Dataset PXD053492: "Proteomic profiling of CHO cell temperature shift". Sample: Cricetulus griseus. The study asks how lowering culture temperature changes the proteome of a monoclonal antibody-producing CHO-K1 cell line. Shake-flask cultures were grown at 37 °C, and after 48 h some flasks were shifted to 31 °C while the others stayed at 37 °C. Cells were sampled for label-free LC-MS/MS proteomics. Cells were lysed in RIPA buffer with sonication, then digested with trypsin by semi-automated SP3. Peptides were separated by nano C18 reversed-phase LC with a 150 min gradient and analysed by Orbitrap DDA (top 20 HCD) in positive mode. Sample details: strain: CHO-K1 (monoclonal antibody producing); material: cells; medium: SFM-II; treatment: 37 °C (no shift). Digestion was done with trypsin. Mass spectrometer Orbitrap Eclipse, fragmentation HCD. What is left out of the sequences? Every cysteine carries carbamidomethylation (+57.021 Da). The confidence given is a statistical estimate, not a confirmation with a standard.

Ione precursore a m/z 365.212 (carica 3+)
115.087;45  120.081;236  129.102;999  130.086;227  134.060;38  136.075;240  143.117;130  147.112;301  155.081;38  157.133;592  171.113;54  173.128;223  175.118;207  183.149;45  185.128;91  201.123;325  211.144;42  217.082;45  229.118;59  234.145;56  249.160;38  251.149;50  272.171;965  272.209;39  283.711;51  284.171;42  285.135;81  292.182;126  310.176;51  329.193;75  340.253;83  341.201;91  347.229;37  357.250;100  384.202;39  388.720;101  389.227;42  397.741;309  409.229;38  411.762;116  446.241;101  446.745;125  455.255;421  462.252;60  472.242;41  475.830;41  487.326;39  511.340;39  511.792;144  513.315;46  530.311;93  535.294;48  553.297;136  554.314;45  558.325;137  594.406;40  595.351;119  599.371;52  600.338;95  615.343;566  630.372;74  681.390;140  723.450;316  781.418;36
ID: AIDLKDKYK
Match probability: 99%
Modifications: none; Theoretical neutral mass: 1092.6179 Da; Matched intensity: 42%; Order taken from the database: D6-K7
What each peak is:
115.087;45[?]  120.081;236[?]  129.102;999[y(1)-H2O]  130.086;227[y(1)-NH3]  134.060;38[?]  136.075;240[imm Y]  143.117;130[?]  147.112;301[y(1)]  155.081;38[?]  157.133;592[a(2)]  171.113;54[?]  173.128;223[?]  175.118;207[?]  183.149;45[?]  185.128;91[b(2)]  201.123;325[?]  211.144;42[?]  217.082;45[?]  229.118;59[?]  234.145;56[?]  249.160;38[?]  251.149;50[?]  272.171;965[?]  272.209;39[?]  283.711;51[?]  284.171;42[?]  285.135;81[?]  292.182;126[?]  310.176;51[y(2)]  329.193;75[?]  340.253;83[?]  341.201;91[y(5)^2+]  347.229;37[?]  357.250;100[?]  384.202;39[?]  388.720;101[?]  389.227;42[y(6)-NH3^2+]  397.741;309[y(6)^2+]  409.229;38[?]  411.762;116[?]  446.241;101[?]  446.745;125[y(7)-NH3^2+]  455.255;421[y(7)^2+]  462.252;60[?]  472.242;41[int DLKD]  475.830;41[?]  487.326;39[?]  511.340;39[?]  511.792;144[y(8)^2+]  513.315;46[?]  530.311;93[?]  535.294;48[?]  553.297;136[y(4)]  554.314;45[?]  558.325;137[?]  594.406;40[?]  595.351;119[?]  599.371;52[?]  600.338;95[?]  615.343;566[?]  630.372;74[?]  681.390;140[y(5)]  723.450;316[?]  781.418;36[?]